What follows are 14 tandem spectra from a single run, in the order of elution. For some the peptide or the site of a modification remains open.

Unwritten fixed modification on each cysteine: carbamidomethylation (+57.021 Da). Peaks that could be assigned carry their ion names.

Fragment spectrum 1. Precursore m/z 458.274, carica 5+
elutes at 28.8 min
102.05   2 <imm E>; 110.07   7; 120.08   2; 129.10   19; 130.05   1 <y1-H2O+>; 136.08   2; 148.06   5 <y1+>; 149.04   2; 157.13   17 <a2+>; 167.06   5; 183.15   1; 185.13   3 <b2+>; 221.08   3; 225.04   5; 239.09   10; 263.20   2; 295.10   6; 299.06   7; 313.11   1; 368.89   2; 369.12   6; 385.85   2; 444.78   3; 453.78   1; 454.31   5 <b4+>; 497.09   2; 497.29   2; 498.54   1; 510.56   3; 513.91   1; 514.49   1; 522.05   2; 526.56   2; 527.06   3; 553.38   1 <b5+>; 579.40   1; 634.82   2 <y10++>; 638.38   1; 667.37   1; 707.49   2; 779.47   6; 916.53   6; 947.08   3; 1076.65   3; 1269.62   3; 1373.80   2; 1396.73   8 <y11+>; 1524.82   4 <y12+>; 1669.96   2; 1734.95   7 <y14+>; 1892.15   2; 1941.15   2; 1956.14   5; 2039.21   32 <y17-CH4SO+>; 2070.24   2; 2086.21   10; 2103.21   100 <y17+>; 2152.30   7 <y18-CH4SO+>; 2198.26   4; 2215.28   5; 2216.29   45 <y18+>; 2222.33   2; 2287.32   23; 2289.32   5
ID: ALIRVPLKKMKSIRETM(+15.99)KE
Conf.: about even
Not ruled out: ALIRVPLKKM(+15.99)KSIRETMKE - about even
Too few site-determining ions to place the modification firmly.
From protein: Gastricsin (Pgc, Q9D7R7)

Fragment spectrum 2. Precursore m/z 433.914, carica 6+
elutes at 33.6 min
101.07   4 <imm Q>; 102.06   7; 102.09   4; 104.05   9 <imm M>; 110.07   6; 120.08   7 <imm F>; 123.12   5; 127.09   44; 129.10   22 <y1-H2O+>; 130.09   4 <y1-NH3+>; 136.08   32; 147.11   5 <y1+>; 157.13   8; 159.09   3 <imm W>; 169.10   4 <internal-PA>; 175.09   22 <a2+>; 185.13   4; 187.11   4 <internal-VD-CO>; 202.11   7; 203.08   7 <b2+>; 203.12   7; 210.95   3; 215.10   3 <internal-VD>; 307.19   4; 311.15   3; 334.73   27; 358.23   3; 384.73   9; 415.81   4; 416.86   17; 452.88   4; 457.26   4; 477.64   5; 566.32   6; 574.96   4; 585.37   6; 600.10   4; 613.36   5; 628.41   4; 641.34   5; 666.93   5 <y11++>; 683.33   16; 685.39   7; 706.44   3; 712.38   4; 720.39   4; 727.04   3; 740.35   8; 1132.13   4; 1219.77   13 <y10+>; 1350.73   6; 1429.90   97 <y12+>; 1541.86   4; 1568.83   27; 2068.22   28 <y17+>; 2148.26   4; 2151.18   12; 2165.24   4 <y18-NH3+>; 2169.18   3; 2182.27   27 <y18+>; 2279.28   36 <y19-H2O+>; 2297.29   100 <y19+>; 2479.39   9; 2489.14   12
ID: AMVDNWRPAQPLKNRKIKASFK
Conf.: highly likely
From protein: Carbonic anhydrase 2 (Ca2, P00920)

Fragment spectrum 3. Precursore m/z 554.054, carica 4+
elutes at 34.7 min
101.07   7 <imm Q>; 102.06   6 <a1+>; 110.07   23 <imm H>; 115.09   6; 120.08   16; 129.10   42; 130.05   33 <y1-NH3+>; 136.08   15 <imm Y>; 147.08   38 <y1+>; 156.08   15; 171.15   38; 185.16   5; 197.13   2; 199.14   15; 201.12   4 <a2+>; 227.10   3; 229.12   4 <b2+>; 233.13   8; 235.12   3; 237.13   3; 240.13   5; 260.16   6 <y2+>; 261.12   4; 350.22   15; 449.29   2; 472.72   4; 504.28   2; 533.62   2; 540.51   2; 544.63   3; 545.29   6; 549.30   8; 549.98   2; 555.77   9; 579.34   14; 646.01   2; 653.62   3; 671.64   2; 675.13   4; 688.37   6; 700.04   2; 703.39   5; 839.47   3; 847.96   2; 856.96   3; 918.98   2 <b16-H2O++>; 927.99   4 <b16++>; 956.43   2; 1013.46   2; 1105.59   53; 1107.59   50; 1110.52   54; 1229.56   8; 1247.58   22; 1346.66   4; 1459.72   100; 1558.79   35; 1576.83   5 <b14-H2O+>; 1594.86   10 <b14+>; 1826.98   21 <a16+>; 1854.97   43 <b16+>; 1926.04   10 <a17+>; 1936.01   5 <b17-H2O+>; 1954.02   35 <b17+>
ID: EVVKDKAGPHKEIYPYVIQ
Conf.: highly likely
From protein: Cytochrome c oxidase subunit 5A, mitochondrial (Cox5a, P12787)

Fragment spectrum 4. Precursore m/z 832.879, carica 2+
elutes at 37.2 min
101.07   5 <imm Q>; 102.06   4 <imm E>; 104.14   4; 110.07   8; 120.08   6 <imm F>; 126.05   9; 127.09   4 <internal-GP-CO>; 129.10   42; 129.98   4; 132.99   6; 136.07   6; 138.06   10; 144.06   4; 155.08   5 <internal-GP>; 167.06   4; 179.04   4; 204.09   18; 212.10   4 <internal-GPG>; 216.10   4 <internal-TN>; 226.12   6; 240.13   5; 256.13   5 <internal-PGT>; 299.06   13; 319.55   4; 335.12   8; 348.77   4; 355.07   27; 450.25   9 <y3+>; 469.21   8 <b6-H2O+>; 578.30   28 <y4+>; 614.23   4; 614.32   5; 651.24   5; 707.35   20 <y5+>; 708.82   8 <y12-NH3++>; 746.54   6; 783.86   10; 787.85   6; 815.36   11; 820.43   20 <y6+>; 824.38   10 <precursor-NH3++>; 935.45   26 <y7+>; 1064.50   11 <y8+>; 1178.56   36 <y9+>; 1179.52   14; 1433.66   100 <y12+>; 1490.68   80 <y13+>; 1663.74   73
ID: SSGPGTNEDLEQRQF
Conf.: almost certain
From protein: Gastrin (Gast, P48757)

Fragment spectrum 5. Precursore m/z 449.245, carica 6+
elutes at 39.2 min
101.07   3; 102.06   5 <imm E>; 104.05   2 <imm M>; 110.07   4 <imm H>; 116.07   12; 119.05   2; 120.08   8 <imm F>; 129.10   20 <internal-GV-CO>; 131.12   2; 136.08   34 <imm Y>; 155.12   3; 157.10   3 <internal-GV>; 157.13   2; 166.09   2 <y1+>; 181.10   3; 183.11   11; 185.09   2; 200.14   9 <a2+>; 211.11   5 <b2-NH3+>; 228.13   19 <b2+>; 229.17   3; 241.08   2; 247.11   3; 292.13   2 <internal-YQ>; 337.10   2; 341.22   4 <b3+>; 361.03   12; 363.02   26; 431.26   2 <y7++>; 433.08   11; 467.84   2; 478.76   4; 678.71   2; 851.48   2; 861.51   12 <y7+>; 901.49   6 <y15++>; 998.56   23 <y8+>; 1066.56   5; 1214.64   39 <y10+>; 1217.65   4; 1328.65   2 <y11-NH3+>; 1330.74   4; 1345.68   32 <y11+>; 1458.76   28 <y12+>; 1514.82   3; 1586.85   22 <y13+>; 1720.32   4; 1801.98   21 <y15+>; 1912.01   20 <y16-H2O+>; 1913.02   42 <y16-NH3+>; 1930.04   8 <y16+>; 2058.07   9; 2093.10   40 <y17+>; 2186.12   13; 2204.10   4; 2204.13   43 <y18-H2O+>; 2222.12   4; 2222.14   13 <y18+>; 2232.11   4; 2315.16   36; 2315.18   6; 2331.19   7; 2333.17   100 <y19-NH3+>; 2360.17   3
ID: LNLQEYQSKKLMSEHGVRVQRF
Conf.: highly likely
From protein: Succinate--CoA ligase [GDP-forming] subunit beta, mitochondrial (Suclg2, Q9Z2I8)

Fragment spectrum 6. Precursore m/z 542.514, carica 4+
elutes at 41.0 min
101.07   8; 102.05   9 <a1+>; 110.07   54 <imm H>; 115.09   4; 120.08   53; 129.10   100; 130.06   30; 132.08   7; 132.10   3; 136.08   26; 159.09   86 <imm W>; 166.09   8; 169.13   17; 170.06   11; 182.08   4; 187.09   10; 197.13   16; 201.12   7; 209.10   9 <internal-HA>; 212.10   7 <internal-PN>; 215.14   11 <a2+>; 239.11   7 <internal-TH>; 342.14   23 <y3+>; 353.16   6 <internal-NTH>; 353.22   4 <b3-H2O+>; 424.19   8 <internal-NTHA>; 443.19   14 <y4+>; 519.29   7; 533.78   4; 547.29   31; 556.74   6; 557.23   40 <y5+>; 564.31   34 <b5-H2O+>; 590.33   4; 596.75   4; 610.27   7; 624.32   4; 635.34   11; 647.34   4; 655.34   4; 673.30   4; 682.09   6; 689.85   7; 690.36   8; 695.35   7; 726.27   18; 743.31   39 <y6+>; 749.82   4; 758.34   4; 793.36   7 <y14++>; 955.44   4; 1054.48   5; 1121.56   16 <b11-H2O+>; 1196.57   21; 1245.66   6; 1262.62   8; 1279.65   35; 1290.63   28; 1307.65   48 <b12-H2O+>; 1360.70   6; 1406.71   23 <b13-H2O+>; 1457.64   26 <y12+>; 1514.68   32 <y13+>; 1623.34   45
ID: ELKPNAGSDRAWVWNTHAD
Conf.: highly likely
From protein: Ran-specific GTPase-activating protein (Ranbp1, P34022)

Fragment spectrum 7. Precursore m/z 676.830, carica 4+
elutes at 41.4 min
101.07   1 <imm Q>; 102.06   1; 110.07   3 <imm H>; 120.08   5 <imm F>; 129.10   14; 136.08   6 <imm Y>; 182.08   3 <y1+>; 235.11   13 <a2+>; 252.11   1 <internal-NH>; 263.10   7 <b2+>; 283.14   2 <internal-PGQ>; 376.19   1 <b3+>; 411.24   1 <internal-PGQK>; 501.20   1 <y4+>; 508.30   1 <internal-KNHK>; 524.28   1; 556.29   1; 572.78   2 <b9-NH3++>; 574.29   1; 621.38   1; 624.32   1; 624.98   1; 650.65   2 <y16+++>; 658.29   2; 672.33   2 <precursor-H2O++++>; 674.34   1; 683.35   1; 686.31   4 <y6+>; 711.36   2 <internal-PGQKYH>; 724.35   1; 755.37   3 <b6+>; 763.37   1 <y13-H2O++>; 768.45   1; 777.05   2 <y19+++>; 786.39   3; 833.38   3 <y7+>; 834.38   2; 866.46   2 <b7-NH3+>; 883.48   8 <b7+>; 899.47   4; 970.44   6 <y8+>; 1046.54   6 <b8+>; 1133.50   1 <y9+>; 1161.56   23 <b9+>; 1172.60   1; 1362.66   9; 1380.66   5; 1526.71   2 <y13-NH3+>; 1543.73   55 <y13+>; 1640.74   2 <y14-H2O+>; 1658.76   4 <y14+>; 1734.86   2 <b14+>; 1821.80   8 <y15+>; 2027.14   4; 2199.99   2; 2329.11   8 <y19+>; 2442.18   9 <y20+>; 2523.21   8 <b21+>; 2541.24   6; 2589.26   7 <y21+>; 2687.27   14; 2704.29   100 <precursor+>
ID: DFLKNHKYDPGQKYHFGKFGDY
Conf.: almost certain
From protein: Gastricsin (Pgc, Q9D7R7)

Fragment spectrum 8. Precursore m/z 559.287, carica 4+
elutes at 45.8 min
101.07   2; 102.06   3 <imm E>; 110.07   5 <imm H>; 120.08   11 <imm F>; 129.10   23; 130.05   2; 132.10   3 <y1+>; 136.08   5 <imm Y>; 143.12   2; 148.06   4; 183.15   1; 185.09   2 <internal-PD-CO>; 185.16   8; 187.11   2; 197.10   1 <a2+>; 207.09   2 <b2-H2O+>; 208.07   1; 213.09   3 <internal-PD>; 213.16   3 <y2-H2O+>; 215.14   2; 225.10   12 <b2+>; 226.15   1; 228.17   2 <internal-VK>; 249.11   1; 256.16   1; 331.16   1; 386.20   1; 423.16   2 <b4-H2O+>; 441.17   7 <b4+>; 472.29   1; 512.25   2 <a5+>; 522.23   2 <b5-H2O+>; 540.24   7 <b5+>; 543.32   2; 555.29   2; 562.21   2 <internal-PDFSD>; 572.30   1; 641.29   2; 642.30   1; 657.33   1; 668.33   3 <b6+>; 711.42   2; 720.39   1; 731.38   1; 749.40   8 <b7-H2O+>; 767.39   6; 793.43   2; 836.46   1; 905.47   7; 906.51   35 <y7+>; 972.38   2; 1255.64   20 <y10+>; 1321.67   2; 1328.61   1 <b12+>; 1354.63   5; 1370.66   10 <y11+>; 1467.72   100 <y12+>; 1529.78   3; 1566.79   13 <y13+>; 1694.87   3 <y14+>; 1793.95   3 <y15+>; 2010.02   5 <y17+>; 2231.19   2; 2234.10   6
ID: SHTDVKVPDFSDYRRAEVL
Conf.: almost certain
From protein: Cytochrome b-c1 complex subunit Rieske, mitochondrial (Uqcrfs1, Q9CR68)

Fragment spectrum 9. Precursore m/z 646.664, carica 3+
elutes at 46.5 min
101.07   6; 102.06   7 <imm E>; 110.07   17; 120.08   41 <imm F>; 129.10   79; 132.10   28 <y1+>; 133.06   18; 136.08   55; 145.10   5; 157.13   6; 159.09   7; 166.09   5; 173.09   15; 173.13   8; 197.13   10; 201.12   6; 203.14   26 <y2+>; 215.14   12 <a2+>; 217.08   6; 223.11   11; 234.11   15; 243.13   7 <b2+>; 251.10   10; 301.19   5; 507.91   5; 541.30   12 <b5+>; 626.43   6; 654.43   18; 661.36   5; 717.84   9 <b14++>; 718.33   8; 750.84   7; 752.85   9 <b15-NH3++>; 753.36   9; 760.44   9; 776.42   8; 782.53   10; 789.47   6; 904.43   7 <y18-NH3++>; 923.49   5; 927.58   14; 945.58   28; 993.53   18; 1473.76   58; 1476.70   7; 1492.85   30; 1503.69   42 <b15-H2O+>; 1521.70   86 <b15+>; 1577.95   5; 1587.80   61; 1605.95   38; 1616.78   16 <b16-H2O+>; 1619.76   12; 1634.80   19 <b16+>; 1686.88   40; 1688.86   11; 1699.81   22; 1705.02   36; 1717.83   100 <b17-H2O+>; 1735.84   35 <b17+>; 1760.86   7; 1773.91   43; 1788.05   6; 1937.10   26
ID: LERAAKMNDSFGGGSLTAL
Conf.: highly likely
From protein: ATP synthase F(1) complex subunit alpha, mitochondrial (Atp5f1a, Q03265)

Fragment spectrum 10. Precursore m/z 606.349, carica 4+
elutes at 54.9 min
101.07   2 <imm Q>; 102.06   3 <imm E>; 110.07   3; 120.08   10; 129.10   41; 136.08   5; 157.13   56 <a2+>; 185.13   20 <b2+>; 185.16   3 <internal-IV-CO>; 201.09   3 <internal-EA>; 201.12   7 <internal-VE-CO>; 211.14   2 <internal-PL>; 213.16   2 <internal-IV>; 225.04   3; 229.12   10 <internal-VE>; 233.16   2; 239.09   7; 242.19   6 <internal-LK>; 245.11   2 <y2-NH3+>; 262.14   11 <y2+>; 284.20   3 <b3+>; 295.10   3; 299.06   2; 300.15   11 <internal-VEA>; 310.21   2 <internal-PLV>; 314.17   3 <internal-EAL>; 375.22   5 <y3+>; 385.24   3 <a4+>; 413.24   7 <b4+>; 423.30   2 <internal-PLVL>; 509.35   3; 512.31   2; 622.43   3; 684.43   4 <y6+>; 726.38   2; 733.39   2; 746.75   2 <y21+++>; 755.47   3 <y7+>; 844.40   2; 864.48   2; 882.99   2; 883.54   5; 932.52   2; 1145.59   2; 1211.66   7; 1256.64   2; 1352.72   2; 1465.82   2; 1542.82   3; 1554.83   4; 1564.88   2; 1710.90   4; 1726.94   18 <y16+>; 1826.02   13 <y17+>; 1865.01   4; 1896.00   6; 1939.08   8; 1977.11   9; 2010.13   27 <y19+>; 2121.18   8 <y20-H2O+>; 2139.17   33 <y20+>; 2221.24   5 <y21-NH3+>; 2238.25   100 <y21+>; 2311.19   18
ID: AIVEALVGKDMANQVKAPLVLKD
Conf.: highly likely
From protein: Parkinson disease protein 7 homolog (Park7, Q99LX0)

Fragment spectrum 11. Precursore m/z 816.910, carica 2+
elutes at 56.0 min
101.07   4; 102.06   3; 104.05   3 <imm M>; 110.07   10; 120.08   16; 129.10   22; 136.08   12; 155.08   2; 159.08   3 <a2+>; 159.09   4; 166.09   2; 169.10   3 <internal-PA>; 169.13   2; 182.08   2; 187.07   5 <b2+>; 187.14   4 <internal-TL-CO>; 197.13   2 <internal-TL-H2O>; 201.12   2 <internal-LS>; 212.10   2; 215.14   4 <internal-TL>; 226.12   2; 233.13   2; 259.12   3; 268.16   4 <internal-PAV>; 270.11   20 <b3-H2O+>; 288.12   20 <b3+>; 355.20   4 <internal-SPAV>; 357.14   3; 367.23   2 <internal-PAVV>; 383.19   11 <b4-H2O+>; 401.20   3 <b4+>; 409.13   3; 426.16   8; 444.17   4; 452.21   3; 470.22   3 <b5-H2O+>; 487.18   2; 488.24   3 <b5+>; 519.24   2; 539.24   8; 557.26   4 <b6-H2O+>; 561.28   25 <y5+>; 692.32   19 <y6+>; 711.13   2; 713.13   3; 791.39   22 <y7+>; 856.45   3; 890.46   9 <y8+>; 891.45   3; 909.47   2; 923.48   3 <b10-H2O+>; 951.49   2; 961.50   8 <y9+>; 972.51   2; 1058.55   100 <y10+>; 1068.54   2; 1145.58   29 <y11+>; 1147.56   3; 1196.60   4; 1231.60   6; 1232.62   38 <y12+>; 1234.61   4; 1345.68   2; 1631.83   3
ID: DATLSSPAVVMPTMGR
Conf.: almost certain
From protein: Methylmalonate-semialdehyde/malonate-semialdehyde dehydrogenase [acylating], mitochondrial (Aldh6a1, Q9EQ20)

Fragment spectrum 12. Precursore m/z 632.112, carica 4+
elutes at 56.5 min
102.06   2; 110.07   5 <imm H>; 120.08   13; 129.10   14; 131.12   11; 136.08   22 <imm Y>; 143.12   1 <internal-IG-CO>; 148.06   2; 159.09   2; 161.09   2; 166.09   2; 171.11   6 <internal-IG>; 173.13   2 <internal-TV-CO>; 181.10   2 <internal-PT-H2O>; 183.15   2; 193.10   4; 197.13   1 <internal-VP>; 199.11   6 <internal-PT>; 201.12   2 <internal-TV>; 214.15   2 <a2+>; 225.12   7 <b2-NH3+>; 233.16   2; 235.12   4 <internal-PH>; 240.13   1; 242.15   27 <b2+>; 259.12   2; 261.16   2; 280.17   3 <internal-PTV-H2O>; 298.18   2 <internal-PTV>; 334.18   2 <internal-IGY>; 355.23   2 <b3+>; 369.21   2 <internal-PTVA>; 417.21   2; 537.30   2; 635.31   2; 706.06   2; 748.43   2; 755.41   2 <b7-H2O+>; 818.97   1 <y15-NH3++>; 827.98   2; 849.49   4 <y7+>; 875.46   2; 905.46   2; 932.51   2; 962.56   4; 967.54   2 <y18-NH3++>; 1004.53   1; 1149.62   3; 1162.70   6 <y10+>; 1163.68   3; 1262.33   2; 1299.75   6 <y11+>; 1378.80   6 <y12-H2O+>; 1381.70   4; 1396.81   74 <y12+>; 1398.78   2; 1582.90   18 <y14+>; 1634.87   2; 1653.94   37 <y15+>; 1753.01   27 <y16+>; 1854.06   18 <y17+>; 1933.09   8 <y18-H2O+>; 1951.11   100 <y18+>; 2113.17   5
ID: LQIGYPTVASVPHSIINGYKRVL
Conf.: almost certain
From protein: Large ribosomal subunit protein uL10 (Rplp0, P14869)

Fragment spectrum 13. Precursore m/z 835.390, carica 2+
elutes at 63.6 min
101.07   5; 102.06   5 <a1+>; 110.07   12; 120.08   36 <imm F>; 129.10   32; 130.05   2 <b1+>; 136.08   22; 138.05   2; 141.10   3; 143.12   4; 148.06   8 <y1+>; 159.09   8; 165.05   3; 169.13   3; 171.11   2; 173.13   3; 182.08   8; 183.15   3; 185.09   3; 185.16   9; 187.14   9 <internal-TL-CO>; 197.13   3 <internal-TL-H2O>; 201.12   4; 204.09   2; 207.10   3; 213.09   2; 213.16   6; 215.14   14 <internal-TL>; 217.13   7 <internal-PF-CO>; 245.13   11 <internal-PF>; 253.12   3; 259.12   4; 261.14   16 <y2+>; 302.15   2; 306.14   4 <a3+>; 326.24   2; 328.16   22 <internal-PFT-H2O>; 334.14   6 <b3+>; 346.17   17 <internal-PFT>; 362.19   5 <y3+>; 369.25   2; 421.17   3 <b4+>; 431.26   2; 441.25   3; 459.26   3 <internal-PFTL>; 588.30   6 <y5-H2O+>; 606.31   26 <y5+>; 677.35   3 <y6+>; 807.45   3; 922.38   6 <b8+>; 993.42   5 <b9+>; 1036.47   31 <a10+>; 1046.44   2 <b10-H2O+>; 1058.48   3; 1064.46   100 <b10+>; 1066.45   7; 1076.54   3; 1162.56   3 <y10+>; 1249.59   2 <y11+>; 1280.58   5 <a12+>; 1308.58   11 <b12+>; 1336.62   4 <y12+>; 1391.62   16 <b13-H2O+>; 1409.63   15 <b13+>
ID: (+42.01)-SGFSSEERAAPFTLE
Conf.: almost certain
From protein: Inorganic pyrophosphatase (Ppa1, Q9D819)

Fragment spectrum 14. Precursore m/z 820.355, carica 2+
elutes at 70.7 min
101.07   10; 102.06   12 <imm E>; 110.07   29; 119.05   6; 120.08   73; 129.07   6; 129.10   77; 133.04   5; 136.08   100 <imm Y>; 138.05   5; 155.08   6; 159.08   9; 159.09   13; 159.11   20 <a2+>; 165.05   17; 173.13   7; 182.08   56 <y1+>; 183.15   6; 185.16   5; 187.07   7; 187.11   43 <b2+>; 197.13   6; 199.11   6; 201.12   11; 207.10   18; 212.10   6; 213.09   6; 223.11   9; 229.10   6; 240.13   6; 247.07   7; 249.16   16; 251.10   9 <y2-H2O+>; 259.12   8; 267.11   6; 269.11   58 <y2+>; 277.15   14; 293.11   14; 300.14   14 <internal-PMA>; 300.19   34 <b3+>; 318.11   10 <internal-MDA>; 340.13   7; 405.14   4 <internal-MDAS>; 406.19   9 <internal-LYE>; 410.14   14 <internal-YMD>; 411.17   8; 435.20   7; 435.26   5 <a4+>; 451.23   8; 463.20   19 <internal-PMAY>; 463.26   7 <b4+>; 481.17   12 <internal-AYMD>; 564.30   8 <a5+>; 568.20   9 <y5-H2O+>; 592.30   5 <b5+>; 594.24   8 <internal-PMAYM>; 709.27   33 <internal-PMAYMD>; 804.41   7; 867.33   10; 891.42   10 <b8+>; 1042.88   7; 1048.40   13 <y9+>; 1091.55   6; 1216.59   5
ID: SVLYEPMAYMDASY
Conf.: almost certain
From protein: Gastricsin (Pgc, Q9D7R7)

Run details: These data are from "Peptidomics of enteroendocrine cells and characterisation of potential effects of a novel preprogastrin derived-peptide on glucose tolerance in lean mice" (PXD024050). The sample was taken from Mus musculus. The samples were not digested with a protease. Instrument: Q Exactive.